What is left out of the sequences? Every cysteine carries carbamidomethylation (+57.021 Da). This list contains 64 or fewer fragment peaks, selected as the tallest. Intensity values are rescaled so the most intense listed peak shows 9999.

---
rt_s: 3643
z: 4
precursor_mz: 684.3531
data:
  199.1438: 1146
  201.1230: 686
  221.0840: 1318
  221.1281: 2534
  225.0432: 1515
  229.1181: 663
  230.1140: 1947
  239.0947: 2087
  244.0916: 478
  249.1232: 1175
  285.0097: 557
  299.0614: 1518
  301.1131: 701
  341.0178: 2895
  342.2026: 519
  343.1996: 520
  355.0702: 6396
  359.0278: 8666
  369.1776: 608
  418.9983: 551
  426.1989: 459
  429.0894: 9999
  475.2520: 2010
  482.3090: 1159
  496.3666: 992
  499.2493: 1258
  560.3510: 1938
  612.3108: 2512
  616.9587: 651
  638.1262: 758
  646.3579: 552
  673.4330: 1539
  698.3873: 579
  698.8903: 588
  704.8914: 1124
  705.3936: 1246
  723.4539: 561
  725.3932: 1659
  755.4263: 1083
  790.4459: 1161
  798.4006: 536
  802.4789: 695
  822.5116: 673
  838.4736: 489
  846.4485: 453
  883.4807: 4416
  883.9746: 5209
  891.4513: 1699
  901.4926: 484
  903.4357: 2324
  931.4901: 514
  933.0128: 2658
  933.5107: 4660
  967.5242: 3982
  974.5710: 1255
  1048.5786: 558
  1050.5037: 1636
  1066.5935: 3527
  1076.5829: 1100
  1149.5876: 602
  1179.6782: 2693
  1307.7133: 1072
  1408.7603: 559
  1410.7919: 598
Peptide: VVQGDIGEANEDVTQIVEILHSGPSK (confidence 90%)
Molecular formula: C117H192N32O43 | Error: +0.4 ppm | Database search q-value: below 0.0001 | From protein: ATP-dependent RNA helicase DDX42 (DDX42, Q86XP3) | Organism: Homo sapiens | Stretches of unproven order: Q3-D5, I6-E8, A9-V13, S22-K26
Fragment ions: b2 199.14, int. QGD 301.11, int. IVE 342.20, int. TQI 343.20, y5 475.25, b5 499.25, y6 612.31, y13^2+ 704.89, y13^2+ iso1 705.39, y7 725.39, b8 798.40, y8 838.47, y9 967.52, y10-H2O 1048.58, y10 1066.59, y11 1179.68, y12 1307.71, y13 1408.76

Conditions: The origin of the sample is Homo sapiens. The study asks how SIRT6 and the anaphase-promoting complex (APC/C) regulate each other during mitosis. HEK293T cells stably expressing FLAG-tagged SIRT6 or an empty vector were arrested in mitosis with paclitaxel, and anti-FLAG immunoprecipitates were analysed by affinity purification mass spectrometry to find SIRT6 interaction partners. The sample: strain: HEK293T; material: cells; treatment: paclitaxel (mitotic arrest); time: mitosis; medium: DMEM with 10% fetal bovine serum; extract: anti-FLAG immunoprecipitation, in-gel digest. Digestion enzyme: trypsin. Mass spectrometer Q Exactive HF, fragmentation HCD.